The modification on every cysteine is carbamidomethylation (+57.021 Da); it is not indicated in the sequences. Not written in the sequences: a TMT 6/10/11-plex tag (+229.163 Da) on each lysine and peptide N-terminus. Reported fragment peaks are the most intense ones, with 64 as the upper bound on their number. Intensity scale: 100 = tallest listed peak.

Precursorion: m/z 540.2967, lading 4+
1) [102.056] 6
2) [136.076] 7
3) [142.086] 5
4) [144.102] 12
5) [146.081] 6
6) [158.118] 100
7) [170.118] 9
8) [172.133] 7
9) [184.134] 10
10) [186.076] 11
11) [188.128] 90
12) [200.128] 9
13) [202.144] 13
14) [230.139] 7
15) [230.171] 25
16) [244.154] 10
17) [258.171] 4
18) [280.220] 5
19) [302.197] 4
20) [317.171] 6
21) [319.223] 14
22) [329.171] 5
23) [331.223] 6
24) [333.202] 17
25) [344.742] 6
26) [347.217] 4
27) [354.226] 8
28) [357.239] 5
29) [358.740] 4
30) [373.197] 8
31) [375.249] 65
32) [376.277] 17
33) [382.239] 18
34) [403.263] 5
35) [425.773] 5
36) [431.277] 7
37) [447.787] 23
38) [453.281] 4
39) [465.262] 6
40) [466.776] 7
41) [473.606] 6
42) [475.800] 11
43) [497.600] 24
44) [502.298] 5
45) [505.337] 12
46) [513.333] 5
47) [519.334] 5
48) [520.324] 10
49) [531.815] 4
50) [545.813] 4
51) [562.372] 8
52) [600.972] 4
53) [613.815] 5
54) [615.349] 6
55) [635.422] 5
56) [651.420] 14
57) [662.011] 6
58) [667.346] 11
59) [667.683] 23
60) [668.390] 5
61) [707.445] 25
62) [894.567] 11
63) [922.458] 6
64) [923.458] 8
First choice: KESEASREDEYK [probable, 90%]
Mods: only the fixed ones
Formula: C84[13C]12H155N20[15N]3O32
Error: +2.5 ppm
Share of listed intensity explained: 14%
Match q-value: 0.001
Taxon: Mus musculus
Peak assignments: 376.277 y1, 668.390 y3, 613.815 y8++, 358.740 b2++, 466.776 b4++, 502.298 b5++, 545.813 b6++, 497.600 b9+++, 615.349 b7-NH3++, 102.056 Imm-E, 136.076 Imm-Y, 230.171 intact tag

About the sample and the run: Sample origin: Mus musculus. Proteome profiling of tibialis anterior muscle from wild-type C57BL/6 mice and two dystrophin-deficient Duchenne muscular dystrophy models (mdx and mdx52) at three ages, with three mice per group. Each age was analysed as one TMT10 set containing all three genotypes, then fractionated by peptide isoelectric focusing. Sample conditions: strain: C57BL/6 background; material: tibialis anterior muscle; health: mixed: healthy and Duchenne muscular dystrophy models; time: 16 weeks of age; multiplexed genotypes: wild type, mdx, mdx52 (3 mice each); fraction: IEF fraction 57. Proteins were digested with trypsin. Spectra from Q Exactive, fragmentation method HCD.